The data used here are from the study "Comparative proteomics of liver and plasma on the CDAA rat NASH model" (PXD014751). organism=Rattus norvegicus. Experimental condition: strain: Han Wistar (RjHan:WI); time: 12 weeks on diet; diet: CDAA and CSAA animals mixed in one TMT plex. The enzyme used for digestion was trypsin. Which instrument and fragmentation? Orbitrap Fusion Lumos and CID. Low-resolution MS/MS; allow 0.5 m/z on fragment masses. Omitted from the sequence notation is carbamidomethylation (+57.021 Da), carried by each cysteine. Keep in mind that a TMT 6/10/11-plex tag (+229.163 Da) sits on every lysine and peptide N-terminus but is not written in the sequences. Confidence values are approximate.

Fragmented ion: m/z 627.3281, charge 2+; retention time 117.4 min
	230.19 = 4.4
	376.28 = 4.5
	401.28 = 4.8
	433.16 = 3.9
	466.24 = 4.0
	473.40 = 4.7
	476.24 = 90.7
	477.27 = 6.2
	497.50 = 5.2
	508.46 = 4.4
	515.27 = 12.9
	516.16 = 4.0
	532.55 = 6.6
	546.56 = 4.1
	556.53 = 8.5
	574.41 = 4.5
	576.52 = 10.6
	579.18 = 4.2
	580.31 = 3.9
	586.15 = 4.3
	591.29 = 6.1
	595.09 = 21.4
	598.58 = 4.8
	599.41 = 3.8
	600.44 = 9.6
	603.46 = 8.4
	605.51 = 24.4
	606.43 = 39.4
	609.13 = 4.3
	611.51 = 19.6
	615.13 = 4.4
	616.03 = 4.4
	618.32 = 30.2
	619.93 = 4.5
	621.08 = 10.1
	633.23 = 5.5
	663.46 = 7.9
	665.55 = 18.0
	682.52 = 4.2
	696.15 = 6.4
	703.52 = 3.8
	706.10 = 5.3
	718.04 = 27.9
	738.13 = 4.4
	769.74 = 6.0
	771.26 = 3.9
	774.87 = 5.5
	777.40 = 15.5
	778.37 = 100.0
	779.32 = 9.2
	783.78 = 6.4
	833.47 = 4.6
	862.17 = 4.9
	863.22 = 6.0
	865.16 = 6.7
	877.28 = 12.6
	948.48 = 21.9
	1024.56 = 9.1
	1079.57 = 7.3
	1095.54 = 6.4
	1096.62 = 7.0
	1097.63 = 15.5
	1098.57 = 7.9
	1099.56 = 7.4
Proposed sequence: GGATFDVAMR
Estimated confidence: 0.99
Other possibilities: n/a
Modifications: only the fixed ones
Elemental formula: C51[13C]4H89N14[15N]O16S
Precursor error: -1.6 ppm
Explained intensity: 38%
Cleavages seen: 4 of 9
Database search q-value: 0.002
Source protein: Pyruvate carboxylase, mitochondrial (Pc, P52873)
Peptide ends: one end was not made by the enzyme
Fragment assignments: y4 = 476.24 | y5 = 591.29 | b5 = 663.46 | b6 = 778.37 | b8 = 948.48 | b9 = 1079.57 | prec-H2O(2+) = 618.32 | y4 iso1 = 477.27 | b6 iso1 = 779.32